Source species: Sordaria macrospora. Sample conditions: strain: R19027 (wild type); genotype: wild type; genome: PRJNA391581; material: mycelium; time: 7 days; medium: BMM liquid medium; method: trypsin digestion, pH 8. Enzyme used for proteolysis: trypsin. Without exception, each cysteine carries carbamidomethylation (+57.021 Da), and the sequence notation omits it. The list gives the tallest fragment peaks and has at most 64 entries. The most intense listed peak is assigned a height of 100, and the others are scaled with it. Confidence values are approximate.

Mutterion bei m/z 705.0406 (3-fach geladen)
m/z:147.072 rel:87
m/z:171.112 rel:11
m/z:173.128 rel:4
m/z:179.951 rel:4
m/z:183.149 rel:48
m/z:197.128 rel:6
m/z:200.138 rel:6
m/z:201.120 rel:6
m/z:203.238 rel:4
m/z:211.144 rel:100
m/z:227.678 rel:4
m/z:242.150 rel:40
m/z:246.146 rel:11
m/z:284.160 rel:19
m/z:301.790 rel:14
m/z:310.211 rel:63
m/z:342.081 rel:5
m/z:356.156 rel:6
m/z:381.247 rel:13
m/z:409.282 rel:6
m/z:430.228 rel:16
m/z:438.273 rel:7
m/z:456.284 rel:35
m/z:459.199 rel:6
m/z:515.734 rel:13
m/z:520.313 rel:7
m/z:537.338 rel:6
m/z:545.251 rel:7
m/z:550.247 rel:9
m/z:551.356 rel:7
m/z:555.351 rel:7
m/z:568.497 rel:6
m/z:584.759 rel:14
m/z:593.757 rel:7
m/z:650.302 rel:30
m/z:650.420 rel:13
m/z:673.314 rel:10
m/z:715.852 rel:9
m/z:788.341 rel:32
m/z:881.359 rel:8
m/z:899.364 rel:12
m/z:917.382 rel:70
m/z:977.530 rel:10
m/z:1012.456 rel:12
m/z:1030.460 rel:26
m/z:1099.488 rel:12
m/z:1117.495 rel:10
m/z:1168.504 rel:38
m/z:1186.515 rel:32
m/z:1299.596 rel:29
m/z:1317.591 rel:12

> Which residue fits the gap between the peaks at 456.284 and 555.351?
Subtraction gives 99.067, which matches the residue mass of valine (V) (99.068).

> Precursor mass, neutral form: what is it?
2112.100 Da; that is (m/z − 1.00728) times 3.

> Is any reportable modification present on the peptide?
Modifications to report: none.

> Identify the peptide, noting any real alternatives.
TSIQDQDELSSLLQVPLVAG
Estimated confidence: 99%

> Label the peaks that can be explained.
246.146: y3+, 456.284: y5+, 555.351: y6+, 430.228: b4+, 545.251: b5+, 673.314: b6+, 788.341: b7+, 917.382: b8+, 1030.460: b9+, 1117.495: b10+, 1317.591: b12+, 284.160: b3-H2O+, 899.364: b8-H2O+, 1012.456: b9-H2O+, 1099.488: b10-H2O+, 1186.515: b11-H2O+, 1299.596: b12-H2O+, 310.211: int(VPL), 381.247: int(PLVA), 409.282: int(VPLV), 438.273: int(LQVP)